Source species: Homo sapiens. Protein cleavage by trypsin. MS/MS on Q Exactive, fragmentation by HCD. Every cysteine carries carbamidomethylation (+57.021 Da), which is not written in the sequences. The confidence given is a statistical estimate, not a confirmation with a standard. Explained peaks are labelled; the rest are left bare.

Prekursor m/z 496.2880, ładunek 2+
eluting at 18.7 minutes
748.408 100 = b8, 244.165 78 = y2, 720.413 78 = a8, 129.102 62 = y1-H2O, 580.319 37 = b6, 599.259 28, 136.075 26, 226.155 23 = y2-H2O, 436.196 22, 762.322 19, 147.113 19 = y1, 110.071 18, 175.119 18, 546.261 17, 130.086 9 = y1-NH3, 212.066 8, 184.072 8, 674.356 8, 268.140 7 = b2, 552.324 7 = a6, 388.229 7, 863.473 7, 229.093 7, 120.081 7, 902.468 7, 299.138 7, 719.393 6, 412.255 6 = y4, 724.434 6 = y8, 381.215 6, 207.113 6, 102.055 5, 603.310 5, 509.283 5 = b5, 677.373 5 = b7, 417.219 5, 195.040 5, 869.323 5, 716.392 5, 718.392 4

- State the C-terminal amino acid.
  K = lysine.

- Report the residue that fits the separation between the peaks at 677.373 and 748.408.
  The residue mass of alanine (A) is 71.037, which matches the gap of 71.035.

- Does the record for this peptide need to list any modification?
  Yes, cyclisation to pyroglutamate on the N-terminus.

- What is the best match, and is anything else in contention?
  (pyro)-QRLAGAPAPK (confidence 0.99)